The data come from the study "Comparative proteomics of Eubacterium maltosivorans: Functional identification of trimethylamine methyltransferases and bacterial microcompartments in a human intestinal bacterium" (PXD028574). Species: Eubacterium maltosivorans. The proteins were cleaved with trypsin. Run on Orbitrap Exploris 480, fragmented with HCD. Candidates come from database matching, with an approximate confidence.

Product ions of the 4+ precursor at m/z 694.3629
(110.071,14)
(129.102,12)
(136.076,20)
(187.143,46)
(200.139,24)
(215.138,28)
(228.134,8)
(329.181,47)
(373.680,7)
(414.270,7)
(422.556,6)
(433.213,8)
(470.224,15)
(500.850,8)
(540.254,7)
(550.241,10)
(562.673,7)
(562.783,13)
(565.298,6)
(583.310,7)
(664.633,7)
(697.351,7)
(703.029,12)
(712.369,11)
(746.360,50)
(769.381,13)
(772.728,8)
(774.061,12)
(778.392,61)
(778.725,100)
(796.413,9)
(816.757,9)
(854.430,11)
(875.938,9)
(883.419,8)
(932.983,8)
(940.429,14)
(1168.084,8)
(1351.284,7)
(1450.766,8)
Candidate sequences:
* TLNIPEDKLNVN(deam)GGAIALGHPVGASGCR, 0.70
Precursor neutral mass: 2773.422 Da
What each peak is: 110.071 Imm-H; 187.143 a2; 200.139 int. LN-28; 215.138 b2; 228.134 int. LN; 329.181 b3; 373.680 y8^2; 433.213 y9-18^2; 470.224 int. PEDK; 550.241 y6; 562.783 y12^2; 583.310 int. PEDKL; 697.351 int. PEDKLN; 703.029 y22^3; 746.360 y8; 769.381 y17^2; 778.392 y24^3; 778.725 y24^3 M+1; 875.938 y19^2; 883.419 y9; 940.429 y10